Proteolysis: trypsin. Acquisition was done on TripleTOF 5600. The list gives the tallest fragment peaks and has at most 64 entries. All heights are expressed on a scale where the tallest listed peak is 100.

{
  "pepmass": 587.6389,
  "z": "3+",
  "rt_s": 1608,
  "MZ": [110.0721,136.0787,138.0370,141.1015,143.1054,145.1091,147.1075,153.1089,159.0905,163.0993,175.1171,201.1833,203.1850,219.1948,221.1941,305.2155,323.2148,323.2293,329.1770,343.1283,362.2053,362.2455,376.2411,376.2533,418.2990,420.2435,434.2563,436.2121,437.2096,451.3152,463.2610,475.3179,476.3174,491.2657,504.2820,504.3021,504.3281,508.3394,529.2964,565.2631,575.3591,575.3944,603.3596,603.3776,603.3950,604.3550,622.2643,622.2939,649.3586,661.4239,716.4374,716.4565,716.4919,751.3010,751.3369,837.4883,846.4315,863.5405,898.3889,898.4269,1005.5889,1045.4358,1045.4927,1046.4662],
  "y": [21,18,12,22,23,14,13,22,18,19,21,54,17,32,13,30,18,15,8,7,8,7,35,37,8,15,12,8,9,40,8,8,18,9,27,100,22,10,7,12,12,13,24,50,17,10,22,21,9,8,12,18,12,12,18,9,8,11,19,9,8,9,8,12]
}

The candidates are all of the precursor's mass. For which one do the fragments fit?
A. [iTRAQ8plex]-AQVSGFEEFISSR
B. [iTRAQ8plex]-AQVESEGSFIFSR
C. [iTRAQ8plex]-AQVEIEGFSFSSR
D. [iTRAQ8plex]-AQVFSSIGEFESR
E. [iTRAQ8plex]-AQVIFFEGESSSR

E, which is [iTRAQ8plex]-AQVIFFEGESSSR. Compare the matched b and y ions: 4 for A, 4 for B, 4 for C, 5 for D and 9 for E.

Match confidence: 0.99
Annotated peaks:
504.3021 → b2
603.3776 → b3
376.2533 → b1
175.1171 → y1
898.3889 → y8
716.4565 → b4
476.3174 → a2
565.2631 → y5
863.5405 → b5
436.2121 → y4